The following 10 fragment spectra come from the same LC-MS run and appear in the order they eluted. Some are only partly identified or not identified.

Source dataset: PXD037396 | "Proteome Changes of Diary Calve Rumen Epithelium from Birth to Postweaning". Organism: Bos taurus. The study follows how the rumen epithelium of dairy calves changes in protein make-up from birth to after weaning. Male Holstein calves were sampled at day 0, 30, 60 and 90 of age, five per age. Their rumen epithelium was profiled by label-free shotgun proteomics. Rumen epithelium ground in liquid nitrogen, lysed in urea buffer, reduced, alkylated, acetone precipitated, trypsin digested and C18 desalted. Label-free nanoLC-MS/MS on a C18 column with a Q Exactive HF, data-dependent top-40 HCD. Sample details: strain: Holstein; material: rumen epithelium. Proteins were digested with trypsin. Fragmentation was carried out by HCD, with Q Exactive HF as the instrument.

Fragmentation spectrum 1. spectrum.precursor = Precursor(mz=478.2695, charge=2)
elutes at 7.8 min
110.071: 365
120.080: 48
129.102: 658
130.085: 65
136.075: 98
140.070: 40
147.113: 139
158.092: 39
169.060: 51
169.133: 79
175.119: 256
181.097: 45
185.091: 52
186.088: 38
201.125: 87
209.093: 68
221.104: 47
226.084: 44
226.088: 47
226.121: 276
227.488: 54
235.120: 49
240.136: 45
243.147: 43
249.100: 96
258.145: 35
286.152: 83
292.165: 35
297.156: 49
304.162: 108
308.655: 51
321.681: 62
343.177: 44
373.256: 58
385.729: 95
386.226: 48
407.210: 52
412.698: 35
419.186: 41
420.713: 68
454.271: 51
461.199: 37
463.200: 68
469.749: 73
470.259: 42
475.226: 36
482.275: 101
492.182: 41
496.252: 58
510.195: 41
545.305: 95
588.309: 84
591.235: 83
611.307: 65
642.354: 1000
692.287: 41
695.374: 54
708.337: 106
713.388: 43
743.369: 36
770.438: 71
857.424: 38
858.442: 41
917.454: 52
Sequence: ANKPGDVVR
Est. probability: 80%
Other possibilities: something unlisted (20%)
Fragment matches: y6 642.35, b5-NH3++ 226.12, y1 175.12, y5 545.31, y7++ 385.73, prec-NH3++ 469.75, y6++ 321.68, y3 373.26, b2-NH3 169.06, b3-NH3 297.16, a2 158.09, b2 186.09

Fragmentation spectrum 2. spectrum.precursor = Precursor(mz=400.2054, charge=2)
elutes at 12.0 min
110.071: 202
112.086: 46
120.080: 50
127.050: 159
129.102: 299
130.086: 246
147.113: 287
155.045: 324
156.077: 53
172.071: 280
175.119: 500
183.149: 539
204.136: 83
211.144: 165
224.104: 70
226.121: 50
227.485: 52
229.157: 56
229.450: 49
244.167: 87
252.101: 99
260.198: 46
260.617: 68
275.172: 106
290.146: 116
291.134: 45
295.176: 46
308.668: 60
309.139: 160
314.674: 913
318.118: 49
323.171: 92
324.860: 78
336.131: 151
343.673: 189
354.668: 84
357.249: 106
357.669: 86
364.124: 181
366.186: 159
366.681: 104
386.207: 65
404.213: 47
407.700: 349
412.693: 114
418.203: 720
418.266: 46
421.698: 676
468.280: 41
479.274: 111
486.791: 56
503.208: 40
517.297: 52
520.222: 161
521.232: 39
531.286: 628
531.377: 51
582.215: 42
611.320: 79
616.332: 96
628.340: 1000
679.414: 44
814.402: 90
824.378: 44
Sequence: GNPLQDR
Est. probability: 85%
Other possibilities: something unlisted (15%)
Chemical formula: C32H54N12O12; Protein: Trichohyalin (TCHH, A0A3Q1LZM5); Taxon: Bos taurus; Order not fixed by the main ion series: G1-N2
Fragment matches: y5 628.34, y5++ 314.67, y3 418.20, y4 531.29, int PL-CO 183.15, y1 175.12, b2-NH3 155.05, b2 172.07, int PL 211.14, y2 290.15, b3-NH3 252.10, y5-NH3 611.32, immonium R-NH3 112.09

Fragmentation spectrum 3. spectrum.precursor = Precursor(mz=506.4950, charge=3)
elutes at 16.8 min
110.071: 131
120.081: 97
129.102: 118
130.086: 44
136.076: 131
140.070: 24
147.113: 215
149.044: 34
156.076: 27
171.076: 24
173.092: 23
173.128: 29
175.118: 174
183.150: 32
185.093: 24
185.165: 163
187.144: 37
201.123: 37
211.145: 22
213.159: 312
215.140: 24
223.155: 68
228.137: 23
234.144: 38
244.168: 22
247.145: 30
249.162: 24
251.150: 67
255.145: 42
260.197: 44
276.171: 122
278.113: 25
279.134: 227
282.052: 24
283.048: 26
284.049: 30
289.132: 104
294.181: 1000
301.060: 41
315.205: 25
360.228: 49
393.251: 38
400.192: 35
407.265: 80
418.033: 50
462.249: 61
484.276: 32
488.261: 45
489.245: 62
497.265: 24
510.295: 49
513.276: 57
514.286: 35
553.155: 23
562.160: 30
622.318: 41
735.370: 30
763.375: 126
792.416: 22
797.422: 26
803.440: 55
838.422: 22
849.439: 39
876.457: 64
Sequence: unassigned

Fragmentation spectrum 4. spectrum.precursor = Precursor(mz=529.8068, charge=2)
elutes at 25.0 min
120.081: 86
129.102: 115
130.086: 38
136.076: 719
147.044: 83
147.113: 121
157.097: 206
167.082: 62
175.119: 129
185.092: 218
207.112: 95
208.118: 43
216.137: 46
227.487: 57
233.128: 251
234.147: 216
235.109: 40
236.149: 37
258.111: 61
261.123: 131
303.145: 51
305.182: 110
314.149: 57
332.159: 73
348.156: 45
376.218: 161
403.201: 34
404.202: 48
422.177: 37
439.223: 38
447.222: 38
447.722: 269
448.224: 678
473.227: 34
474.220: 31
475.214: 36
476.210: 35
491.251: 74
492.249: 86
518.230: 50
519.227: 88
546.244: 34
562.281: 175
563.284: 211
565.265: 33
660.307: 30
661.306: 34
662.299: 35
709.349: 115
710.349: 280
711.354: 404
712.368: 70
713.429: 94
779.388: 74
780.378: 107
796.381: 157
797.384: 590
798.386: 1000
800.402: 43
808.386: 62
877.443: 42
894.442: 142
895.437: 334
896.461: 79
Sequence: not identified
Part of the spectrum fits: YPSFADAASK (2+), giving y1 147.11, b2 261.12, y3 305.18, b3 348.16, y4 376.22, y6 562.28, y7 709.35, y8 796.38

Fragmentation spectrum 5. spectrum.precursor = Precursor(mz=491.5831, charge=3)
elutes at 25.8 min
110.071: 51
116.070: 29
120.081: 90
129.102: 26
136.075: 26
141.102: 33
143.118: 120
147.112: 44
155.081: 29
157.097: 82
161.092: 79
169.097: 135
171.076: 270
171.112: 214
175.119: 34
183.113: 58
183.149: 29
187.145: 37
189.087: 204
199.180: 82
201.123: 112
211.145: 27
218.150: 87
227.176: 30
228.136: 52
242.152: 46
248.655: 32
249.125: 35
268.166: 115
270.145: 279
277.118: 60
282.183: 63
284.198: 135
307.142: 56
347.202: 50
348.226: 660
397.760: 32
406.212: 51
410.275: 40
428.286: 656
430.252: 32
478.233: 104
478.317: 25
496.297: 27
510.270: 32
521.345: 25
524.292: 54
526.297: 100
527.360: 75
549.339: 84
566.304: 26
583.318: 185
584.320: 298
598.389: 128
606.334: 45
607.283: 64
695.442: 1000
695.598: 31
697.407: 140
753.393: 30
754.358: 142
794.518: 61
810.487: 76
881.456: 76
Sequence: no confident match

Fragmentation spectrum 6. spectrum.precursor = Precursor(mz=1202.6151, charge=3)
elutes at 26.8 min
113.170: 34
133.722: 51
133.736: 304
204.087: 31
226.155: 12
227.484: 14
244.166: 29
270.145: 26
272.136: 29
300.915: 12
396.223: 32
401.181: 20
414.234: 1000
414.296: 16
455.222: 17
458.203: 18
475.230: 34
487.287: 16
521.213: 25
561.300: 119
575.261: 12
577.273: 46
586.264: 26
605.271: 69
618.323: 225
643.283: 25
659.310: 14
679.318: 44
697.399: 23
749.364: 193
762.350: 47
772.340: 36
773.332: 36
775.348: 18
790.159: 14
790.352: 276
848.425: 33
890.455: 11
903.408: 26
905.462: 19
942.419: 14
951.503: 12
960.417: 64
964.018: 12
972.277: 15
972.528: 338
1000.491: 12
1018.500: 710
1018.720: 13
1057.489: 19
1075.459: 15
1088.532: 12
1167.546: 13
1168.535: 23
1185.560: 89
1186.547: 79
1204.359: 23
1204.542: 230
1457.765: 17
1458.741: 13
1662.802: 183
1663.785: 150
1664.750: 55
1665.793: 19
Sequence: not identified

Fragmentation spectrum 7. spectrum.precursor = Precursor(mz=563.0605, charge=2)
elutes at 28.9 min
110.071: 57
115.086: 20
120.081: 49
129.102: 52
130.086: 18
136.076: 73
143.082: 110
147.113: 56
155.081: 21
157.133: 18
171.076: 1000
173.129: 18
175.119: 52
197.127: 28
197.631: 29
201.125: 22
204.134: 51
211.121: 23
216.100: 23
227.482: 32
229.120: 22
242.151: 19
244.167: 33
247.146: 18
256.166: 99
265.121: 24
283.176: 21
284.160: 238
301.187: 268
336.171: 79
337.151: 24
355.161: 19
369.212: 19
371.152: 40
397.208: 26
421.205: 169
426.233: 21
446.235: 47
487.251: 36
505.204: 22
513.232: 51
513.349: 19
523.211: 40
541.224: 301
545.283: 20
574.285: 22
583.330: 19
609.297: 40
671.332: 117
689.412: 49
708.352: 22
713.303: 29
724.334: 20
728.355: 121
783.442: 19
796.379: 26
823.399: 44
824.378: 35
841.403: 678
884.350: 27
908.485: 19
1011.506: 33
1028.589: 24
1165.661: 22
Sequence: unassigned

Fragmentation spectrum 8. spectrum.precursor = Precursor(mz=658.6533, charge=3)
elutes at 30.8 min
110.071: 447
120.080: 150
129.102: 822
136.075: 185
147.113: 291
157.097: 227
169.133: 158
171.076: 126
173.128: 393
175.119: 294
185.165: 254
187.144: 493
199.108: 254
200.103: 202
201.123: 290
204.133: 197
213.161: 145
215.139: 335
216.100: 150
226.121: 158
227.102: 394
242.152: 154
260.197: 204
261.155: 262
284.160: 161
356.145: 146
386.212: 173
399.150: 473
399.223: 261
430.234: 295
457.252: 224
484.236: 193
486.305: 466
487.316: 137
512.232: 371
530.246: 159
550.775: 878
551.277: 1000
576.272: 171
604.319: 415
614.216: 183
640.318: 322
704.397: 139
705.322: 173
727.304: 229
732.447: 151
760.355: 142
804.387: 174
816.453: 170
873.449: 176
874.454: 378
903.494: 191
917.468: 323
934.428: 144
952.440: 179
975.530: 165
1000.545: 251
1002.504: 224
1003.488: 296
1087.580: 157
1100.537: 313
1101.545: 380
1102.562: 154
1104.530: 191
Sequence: C(cam)NSFLHQSPSGSSVPTLR
Est. probability: 80%
Other possibilities: something unlisted (20%)
Fragment matches: y4 486.31, immonium H 110.07, y1 175.12, y10 1000.55, y9 903.49, y8 816.45, y11 1087.58, immonium F 120.08

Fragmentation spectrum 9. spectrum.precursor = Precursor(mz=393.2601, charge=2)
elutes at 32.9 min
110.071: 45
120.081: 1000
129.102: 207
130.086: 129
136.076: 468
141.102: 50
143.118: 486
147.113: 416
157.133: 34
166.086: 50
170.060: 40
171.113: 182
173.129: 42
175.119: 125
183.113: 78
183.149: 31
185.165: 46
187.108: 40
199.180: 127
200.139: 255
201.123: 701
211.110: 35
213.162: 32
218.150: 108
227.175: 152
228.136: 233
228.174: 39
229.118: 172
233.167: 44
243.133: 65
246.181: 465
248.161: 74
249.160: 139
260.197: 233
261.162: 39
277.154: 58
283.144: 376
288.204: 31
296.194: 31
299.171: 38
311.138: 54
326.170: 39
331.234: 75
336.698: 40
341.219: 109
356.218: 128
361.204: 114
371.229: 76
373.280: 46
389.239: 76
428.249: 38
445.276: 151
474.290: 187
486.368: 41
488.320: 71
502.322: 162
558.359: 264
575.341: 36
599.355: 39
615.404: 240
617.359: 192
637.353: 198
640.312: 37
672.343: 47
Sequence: AVILELK
Est. probability: 80%
Other possibilities: something unlisted (20%)
Fragment matches: a2 143.12, y1 147.11, y5 615.40, y2 260.20, y1-H2O 129.10, b2 171.11, y4 502.32, y1-NH3 130.09, int ILE 356.22, y3-H2O 371.23, y3 389.24

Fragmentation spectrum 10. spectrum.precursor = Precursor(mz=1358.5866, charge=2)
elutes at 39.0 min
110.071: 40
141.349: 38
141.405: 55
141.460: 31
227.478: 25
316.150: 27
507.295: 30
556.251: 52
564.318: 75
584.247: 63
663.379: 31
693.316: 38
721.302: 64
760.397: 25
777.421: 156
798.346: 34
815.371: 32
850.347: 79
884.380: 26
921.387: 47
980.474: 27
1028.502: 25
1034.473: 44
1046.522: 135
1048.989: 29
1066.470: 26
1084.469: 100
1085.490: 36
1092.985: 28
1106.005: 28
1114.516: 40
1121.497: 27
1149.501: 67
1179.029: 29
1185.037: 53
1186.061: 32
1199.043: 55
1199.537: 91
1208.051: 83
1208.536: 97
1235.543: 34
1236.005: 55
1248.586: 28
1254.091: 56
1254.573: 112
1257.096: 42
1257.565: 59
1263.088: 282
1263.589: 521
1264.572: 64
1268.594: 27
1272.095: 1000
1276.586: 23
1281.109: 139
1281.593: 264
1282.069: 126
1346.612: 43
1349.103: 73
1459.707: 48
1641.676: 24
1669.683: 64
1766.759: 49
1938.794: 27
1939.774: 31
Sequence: unknown